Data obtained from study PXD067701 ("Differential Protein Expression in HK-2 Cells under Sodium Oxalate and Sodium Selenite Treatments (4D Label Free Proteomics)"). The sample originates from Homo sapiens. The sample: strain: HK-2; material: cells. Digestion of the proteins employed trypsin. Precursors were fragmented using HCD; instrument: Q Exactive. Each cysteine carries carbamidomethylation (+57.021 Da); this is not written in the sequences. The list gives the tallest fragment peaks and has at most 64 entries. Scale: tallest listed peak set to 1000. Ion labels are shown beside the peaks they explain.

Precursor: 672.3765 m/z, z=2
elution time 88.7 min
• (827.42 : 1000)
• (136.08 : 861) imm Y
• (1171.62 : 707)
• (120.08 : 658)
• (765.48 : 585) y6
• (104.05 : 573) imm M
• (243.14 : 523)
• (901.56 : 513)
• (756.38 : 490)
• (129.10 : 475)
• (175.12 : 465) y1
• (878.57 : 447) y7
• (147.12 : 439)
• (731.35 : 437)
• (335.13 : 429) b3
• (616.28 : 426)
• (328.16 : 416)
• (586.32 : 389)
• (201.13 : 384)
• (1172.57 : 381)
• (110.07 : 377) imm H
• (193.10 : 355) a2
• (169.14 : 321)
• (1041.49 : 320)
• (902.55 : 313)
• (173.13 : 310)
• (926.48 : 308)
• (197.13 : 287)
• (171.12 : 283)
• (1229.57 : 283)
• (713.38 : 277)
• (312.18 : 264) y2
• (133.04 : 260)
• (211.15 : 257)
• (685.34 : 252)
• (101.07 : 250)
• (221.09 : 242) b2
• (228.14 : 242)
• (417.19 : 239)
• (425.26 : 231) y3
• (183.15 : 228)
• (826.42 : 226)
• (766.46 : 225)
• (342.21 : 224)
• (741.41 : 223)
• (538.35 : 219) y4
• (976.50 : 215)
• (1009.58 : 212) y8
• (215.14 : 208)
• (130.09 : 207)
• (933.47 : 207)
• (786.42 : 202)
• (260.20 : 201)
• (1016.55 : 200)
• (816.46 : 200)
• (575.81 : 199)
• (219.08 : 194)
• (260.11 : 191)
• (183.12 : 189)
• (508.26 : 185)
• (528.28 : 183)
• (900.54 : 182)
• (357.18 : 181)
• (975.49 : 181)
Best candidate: GYNMLNLLIHR, 0.99
Formula: C60H98N18O15S | Explained intensity: 25% | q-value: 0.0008 | Protein: Pre-mRNA-processing-splicing factor 8 (PRPF8, Q6P2Q9) | Species: Homo sapiens | Measured neutral mass: 1342.738 Da | Peptide ends: one end was not made by the enzyme